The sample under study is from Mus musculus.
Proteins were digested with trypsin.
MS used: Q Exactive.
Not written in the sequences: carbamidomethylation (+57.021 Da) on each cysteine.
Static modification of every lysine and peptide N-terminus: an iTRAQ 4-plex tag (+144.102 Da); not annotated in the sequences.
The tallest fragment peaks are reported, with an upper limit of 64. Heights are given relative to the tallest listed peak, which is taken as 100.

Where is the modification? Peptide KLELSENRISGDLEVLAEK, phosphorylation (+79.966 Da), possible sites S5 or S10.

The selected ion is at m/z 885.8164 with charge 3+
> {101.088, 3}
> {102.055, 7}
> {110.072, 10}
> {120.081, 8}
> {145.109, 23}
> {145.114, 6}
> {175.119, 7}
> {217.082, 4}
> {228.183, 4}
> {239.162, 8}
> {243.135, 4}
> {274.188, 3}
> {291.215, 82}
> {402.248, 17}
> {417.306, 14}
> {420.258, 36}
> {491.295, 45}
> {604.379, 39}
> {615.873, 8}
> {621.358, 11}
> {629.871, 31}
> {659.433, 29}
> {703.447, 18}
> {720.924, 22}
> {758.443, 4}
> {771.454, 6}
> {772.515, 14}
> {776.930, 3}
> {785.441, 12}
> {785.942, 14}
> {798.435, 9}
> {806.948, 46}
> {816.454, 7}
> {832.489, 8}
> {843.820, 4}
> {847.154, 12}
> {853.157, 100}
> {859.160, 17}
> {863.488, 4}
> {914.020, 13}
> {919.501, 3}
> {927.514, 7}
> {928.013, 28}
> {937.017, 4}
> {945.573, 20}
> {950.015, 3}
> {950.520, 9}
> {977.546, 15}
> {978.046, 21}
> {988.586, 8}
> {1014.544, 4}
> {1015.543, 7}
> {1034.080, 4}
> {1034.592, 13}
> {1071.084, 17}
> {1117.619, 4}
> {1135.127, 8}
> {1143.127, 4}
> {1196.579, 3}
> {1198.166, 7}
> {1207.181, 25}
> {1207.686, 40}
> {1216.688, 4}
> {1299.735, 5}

The modified site is S10, giving KLELSENRIS[+79.9663]GDLEVLAEK. There is a fit between b8(2+) at 629.871 and b6 at 988.586 and S10, and none between b8(2+) at 629.871 and b6 at 988.586 and S5.

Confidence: 0.99
Fragment assignments:
291.215  y1
420.258  y2
491.295  y3
604.379  y4
703.447  y5
832.489  y6
945.573  y7
1117.619  y9
417.306  b1
659.433  b3
772.515  b4
988.586  b6
629.871  b8(2+)
274.188  y1-NH3
402.248  y2-H2O
1299.735  y11-H3PO4
785.441  y13-H3PO4(2+)
950.015  y16-H3PO4(2+)
1014.544  y17-H3PO4(2+)
1071.084  y18-H3PO4(2+)
621.358  b8-NH3(2+)
720.924  b10-H3PO4(2+)
806.948  b12-H3PO4(2+)
863.488  b13-H3PO4(2+)
928.013  b14-H3PO4(2+)
977.546  b15-H3PO4(2+)
1034.080  b16-H3PO4(2+)
853.157  p-H3PO4(3+)
217.082  int SE
243.135  int LE
102.055  Imm-E
145.109  cleaved tag
785.942  y13-H3PO4(2+) M+1
978.046  b15-H3PO4(2+) M+1